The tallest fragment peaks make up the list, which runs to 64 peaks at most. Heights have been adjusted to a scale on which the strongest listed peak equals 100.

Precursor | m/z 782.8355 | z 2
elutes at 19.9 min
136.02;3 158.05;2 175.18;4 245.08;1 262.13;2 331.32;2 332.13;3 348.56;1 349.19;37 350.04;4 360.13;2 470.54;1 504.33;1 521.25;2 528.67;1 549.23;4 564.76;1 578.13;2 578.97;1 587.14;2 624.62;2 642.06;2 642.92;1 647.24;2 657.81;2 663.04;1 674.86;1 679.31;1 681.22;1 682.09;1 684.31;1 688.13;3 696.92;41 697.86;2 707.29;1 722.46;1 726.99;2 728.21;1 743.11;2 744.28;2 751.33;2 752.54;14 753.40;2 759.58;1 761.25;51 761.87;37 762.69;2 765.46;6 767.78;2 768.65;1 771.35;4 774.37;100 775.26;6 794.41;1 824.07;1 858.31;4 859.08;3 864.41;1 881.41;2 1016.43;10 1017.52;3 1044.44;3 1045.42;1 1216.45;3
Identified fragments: y_1 (175.18); y_3 (349.19); y_7 (771.35); y_8 (858.31); y_13^2 (696.92); b_9 (1044.44); b_11 (1216.45); y_1-NH3 (158.05); y_3-H2O (331.32); y_3-NH3 (332.13); a_9 (1016.43); immonium Y (136.02); y_3+i (350.04); b_9+i (1045.42)
What it could be:
  (carb)-EAYRGSSSYGDSSR, probability 0.80

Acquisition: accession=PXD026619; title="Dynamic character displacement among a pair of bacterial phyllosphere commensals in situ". Species listed for the study: Rhizobium sp. Leaf68 and Sphingomonas sp. Leaf257. Digestion enzyme: trypsin. Spectra from Orbitrap Fusion, fragmentation method HCD. Fragment m/z values are accurate only to about 0.5.